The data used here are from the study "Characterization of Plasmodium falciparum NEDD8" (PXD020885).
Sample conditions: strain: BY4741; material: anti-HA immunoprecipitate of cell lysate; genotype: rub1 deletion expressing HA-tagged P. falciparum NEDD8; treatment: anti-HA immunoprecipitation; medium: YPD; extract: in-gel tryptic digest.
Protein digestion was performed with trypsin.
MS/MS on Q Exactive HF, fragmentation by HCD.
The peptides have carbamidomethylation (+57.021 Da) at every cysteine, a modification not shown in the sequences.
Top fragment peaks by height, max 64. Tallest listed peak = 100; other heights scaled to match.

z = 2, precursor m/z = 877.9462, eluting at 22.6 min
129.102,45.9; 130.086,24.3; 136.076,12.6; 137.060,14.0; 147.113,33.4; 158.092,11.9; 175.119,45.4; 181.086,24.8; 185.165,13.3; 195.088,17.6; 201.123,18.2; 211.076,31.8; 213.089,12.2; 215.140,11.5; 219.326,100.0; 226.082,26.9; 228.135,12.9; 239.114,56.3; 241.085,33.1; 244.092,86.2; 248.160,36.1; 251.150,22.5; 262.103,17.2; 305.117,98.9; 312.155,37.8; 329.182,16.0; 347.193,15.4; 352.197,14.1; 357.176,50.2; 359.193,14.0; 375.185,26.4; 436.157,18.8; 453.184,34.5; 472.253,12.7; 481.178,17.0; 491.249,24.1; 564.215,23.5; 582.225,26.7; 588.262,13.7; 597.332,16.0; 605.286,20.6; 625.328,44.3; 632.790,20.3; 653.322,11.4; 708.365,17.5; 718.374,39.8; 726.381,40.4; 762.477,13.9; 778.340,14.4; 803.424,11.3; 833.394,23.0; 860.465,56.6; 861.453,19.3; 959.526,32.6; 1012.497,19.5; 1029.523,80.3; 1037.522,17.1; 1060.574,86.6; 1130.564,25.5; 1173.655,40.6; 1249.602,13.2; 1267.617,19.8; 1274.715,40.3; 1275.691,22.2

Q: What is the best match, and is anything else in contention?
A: SSSLLHTPVDLNNETK
Certainty: near certain, 99%

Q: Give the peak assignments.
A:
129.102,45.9 [y1-H2O]; 130.086,24.3 [y1-NH3]; 136.076,12.6 [unassigned]; 137.060,14.0 [unassigned]; 147.113,33.4 [y1]; 158.092,11.9 [unassigned]; 175.119,45.4 [unassigned]; 181.086,24.8 [unassigned]; 185.165,13.3 [unassigned]; 195.088,17.6 [unassigned]; 201.123,18.2 [unassigned]; 211.076,31.8 [unassigned]; 213.089,12.2 [unassigned]; 215.140,11.5 [unassigned]; 219.326,100.0 [unassigned]; 226.082,26.9 [unassigned]; 228.135,12.9 [unassigned]; 239.114,56.3 [unassigned]; 241.085,33.1 [unassigned]; 244.092,86.2 [b3-H2O]; 248.160,36.1 [y2]; 251.150,22.5 [unassigned]; 262.103,17.2 [b3]; 305.117,98.9 [unassigned]; 312.155,37.8 [PVD internal]; 329.182,16.0 [unassigned]; 347.193,15.4 [a4]; 352.197,14.1 [LHT internal]; 357.176,50.2 [b4-H2O]; 359.193,14.0 [y3-H2O]; 375.185,26.4 [b4]; 436.157,18.8 [unassigned]; 453.184,34.5 [unassigned]; 472.253,12.7 [unassigned]; 481.178,17.0 [unassigned]; 491.249,24.1 [y4]; 564.215,23.5 [unassigned]; 582.225,26.7 [unassigned]; 588.262,13.7 [y5-NH3]; 597.332,16.0 [a6]; 605.286,20.6 [y5]; 625.328,44.3 [b6]; 632.790,20.3 [unassigned]; 653.322,11.4 [PVDLNN internal]; 708.365,17.5 [b7-H2O]; 718.374,39.8 [y6]; 726.381,40.4 [b7]; 762.477,13.9 [unassigned]; 778.340,14.4 [unassigned]; 803.424,11.3 [unassigned]; 833.394,23.0 [y7]; 860.465,56.6 [unassigned]; 861.453,19.3 [unassigned]; 959.526,32.6 [unassigned]; 1012.497,19.5 [y9-NH3]; 1029.523,80.3 [y9]; 1037.522,17.1 [b10]; 1060.574,86.6 [unassigned]; 1130.564,25.5 [y10]; 1173.655,40.6 [unassigned]; 1249.602,13.2 [y11-H2O]; 1267.617,19.8 [y11]; 1274.715,40.3 [unassigned]; 1275.691,22.2 [unassigned]

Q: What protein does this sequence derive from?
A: 5-methyltetrahydropteroyltriglutamate--homocysteine methyltransferase (MET6, P05694), residues 334 to 349.